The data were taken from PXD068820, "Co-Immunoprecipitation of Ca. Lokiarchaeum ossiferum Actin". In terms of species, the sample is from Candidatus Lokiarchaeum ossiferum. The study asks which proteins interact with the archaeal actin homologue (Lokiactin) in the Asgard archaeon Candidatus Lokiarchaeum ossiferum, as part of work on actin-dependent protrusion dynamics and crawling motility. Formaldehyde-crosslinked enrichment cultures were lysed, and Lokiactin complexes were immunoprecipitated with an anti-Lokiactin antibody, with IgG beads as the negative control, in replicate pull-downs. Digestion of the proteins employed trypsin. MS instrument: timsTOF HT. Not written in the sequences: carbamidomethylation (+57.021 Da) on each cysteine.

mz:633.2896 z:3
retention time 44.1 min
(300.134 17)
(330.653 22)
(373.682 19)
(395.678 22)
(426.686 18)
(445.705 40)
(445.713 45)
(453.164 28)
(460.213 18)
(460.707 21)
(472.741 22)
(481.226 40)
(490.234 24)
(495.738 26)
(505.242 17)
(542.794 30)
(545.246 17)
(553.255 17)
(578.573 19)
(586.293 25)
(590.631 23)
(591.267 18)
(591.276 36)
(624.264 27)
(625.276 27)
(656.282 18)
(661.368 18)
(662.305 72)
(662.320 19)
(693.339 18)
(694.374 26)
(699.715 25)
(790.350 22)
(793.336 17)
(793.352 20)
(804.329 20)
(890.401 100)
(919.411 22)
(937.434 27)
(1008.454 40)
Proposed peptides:
- SHFLM(+15.99)ASFAPMATAEDR [90%]
Mods: oxidation on M5
Chemical formula: C82H124N22O26S2
Theoretical neutral mass: 1896.8499 Da
Error: -1.5 ppm
Explained intensity: 51%
Backbone bonds with an ion: 7 of 16
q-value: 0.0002
Organism: Candidatus Lokiarchaeum
Order not shown by the fragments: S1-S7, A14-R17
Assigned peaks: 890.401: y8, 662.305: y6, 481.226: y9^2+, 445.705: y8^2+, 1008.454: b9, 591.276: y5, 937.434: b8, 625.276: y12-17^2+, 495.738: b9-18^2+, 490.234: y4, 395.678: b7^2+, 790.350: b7, 919.411: b8-18, 793.352: y7, 460.213: b8-18^2+, 553.255: b10^2+